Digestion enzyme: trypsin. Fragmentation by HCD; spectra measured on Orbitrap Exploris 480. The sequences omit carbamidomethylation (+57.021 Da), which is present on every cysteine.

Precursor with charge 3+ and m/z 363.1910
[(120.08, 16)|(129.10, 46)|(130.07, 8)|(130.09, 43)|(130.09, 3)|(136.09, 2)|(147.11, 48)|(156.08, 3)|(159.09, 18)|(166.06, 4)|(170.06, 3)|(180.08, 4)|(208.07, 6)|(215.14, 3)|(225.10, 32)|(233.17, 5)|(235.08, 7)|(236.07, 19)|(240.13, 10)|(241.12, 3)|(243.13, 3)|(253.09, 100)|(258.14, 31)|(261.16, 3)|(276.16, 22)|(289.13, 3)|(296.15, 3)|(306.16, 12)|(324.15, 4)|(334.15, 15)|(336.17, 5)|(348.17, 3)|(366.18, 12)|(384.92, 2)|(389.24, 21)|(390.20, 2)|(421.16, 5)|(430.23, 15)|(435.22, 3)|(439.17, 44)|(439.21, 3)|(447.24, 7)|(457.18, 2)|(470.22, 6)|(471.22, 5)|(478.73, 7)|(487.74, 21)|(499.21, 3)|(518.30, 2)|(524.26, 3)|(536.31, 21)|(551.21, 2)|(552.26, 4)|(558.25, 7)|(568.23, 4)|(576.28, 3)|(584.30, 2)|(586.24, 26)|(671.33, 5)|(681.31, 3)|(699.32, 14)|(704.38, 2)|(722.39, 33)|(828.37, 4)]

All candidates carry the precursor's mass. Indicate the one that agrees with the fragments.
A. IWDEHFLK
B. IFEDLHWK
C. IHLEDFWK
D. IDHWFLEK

Option: D; peptide: IDHWFLEK. Count of matched b and y ions: 3 for A, 4 for B, 2 for C and 10 for D.

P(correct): 99%
Matched peaks:
y1 147.11
y2 276.16
y3 389.24
y4 536.31
y5 722.39
y6++ 430.23
y7++ 487.74
b3 366.18
b4 552.26
b5 699.32
y1-H2O 129.10
y1-NH3 130.09
y2-H2O 258.14
y4-H2O 518.30
y5-H2O 704.38
y7-H2O++ 478.73
b3-H2O 348.17
b5-H2O 681.31
a4 524.26
a5 671.33
internal LE-CO 215.14
internal DH-CO 225.10
internal FL-CO 233.17
internal LE 243.13
internal DH 253.09
internal FL 261.16
internal HW-CO 296.15
internal WF-CO 306.16
internal HW 324.15
internal WF 334.15
internal FLE 390.20
internal DHW 439.17
internal WFL 447.24
internal HWF 471.22
internal WFLE 576.28
internal HWFL 584.30
internal DHWF 586.24
F immonium 120.08
W immonium 159.09